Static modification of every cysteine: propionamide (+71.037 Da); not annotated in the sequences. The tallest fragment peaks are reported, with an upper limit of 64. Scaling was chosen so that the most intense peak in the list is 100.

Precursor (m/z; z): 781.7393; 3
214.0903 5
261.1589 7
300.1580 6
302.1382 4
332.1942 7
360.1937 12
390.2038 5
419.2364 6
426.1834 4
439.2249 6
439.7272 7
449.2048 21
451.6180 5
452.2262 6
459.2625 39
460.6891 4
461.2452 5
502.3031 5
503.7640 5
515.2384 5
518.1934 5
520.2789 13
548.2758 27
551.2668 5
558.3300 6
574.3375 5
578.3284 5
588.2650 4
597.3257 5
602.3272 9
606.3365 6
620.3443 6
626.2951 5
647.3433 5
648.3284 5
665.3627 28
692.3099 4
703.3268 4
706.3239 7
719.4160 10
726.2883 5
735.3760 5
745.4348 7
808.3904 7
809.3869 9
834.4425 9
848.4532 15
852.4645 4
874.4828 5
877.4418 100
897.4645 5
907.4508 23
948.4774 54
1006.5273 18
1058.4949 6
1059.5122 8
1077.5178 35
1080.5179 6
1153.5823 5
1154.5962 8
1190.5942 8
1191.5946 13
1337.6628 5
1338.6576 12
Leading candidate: TAEFVPYVVFIEAPDFETLR
Certainty: very strong, 99%
Molecular formula: C112H163N23O32
Mass error: +5.4 ppm
Bonds covered: 11 of 19
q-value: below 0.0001
Observed mass: 2342.196 Da
Peak identities: FI internal 261.1589; b_3 302.1382; VPY internal 360.1937; FIE internal 390.2038; y_7++ 439.2249; b_4 449.2048; VPYV internal 459.2625; a_5 520.2789; b_5 548.2758; y_5-H2O 647.3433; y_5-NH3 648.3284; y_5 665.3627; PDFETL internal 703.3268; PYVVFI internal 719.4160; b_7 808.3904; y_7 877.4418; b_8 907.4508; y_8 948.4774; b_9 1006.5273; y_9-H2O 1059.5122; y_9 1077.5178; b_10 1153.5823; y_10 1190.5942; y_11 1337.6628

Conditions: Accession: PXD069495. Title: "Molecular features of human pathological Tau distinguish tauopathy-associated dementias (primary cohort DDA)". Species of origin: Homo sapiens. For digestion, trypsin was used. The instrument in this experiment was timsTOF Pro.